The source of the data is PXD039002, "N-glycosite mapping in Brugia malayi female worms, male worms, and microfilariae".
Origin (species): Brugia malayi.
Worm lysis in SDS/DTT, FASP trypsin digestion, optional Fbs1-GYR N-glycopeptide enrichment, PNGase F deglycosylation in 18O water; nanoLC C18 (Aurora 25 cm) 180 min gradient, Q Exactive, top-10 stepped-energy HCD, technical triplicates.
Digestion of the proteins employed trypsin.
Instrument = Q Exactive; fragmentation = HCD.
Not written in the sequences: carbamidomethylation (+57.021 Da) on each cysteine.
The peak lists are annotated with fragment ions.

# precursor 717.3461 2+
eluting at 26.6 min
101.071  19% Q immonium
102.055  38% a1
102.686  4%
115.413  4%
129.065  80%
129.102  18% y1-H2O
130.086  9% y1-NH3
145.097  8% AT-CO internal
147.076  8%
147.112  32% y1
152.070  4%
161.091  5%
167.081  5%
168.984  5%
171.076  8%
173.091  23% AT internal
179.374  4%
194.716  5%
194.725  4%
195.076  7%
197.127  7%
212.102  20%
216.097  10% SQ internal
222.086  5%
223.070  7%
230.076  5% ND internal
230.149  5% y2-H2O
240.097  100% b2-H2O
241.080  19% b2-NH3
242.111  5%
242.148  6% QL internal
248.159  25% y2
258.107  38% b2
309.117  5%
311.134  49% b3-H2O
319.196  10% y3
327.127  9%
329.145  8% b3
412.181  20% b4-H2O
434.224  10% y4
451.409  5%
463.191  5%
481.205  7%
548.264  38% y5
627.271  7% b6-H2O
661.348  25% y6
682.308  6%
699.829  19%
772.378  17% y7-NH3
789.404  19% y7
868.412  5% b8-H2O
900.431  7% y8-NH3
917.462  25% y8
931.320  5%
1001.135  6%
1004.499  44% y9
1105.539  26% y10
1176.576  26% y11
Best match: EQATSQQLNDATK (prob. 99%)
Mods: none
Chemical formula: C57H96N18O25
Calculated monoisotopic mass: 1432.6794 Da
Precursor mass error: -1.2 ppm
Organism: Brugia malayi
Measured neutral mass: 1432.678 Da
Residues whose order the peaks leave open: E1-Q2